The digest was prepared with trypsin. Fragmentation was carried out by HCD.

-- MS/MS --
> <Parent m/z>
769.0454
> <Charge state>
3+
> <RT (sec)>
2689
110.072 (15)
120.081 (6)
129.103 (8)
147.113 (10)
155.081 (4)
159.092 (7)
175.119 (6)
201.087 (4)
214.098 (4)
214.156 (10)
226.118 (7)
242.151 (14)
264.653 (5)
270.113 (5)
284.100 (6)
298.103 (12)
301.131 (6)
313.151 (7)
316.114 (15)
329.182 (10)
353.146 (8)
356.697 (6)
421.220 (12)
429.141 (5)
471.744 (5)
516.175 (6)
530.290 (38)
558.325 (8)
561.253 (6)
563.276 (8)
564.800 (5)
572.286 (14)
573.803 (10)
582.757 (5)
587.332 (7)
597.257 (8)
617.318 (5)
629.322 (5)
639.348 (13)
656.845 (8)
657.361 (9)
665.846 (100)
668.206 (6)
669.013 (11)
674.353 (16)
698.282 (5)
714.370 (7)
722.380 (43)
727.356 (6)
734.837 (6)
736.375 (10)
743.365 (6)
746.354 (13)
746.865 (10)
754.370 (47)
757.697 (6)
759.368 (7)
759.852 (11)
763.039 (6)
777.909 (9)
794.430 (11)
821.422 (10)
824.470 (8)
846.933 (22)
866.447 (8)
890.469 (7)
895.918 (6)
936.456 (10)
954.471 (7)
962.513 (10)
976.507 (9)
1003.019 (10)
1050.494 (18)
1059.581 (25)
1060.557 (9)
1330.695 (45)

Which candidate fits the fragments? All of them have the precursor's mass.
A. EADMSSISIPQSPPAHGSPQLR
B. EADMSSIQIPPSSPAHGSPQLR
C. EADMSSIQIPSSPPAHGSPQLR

Option C.

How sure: confident
Explained peaks: y13²⁺ (665.846), y13 (1330.695), y14²⁺ (722.380), y10²⁺ (530.290), y10 (1059.581), H immonium (110.072), b3 (316.114), internal IQ (242.151), y6-H2O (639.348), b3-H2O (298.103), y7 (794.430), y6²⁺ (329.182), y11²⁺ (573.803), internal IQ-CO (214.156), y9 (962.513), y6 (657.361), y15-NH3²⁺ (777.909), y13-H2O²⁺ (656.845), internal PQ (226.118), internal SPQ (313.151), parent-H2O³⁺ (763.039), y1 (175.119), b5-H2O (516.175), y12²⁺ (617.318), y11-H2O²⁺ (564.800), b4-H2O (429.141), b2 (201.087)